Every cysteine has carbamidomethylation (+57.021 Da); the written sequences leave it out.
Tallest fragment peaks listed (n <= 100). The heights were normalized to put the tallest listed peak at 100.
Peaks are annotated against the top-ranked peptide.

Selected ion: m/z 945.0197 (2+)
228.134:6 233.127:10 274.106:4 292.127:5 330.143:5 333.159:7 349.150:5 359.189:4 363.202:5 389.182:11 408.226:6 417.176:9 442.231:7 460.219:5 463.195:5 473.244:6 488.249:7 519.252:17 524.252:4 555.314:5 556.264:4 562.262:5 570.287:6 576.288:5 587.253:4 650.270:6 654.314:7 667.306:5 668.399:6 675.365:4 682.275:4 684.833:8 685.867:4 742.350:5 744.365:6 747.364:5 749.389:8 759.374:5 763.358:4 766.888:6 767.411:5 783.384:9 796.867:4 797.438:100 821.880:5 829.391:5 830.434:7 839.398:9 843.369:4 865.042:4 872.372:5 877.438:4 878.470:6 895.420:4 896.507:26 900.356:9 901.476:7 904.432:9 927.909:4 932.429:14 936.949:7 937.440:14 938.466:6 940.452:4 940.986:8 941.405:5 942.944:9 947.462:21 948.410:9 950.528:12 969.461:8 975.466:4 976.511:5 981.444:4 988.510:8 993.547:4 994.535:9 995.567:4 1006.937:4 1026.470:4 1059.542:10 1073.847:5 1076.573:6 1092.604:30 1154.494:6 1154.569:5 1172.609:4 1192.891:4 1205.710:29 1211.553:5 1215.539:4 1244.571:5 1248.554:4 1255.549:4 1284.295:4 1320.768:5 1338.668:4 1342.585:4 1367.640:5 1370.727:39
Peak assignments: y7+ at 797.44; y8+ at 896.51; y9+ at 995.57; y11+ at 1205.71; b2+ at 228.13; b4+ at 442.23; b5+ at 570.29; b10+ at 1092.60; b6-NH3+ at 667.31; b8-NH3+ at 877.44; b9-NH3+ at 976.51
ID: LNVDQNPLVVPPEEVVK
Confidence: probable
Mods: none | Elemental formula: C85H141N21O27 | Theoretical neutral mass: 1888.0306 Da | Error: -3.0 ppm | Matched intensity: 27% | Bonds covered: 7 of 16 | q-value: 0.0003 | Measured neutral mass: 1888.025 Da | Stretches of unproven order: L1-N2, V3-D4, P7-L8, P11-K17

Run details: The sample under study is from Arabidopsis thaliana. Sample conditions: extract: IgG bead affinity purification, in-gel tryptic digest. The proteins had been digested by trypsin. The data come from maXis.